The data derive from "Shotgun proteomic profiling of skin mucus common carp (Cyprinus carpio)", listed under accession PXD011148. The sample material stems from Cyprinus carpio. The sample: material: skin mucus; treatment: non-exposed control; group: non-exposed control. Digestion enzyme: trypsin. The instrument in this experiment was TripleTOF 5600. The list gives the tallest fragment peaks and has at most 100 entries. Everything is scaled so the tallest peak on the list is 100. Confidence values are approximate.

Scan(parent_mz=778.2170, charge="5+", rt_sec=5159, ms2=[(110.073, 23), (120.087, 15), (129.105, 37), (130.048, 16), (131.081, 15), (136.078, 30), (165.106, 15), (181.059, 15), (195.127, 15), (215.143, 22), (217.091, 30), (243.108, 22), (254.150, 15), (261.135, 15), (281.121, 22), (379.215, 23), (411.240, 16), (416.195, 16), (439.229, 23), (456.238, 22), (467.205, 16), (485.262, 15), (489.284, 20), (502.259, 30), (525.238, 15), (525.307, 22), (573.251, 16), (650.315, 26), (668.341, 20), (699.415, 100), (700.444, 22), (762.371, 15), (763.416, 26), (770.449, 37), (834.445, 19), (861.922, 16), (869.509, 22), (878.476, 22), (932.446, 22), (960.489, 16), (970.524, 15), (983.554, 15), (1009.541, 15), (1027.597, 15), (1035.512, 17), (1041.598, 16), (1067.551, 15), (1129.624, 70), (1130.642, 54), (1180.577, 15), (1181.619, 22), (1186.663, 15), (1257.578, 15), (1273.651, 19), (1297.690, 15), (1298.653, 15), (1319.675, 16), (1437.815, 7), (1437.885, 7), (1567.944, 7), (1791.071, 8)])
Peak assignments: y5 489.284, y7 699.415, y8 770.449, y9 869.509, y11 1129.624, b2 215.143, b10^2 456.238, b14 1297.690, b13-H2O 1180.577, internal-PVQN 439.229, internal-PISGGL 525.307, imm(H) 110.073, imm(Y) 136.078
Likeliest peptide: ITTLGSSHGGVSTVQSEILQPVQNPNLPYVAPISGGLR - 60%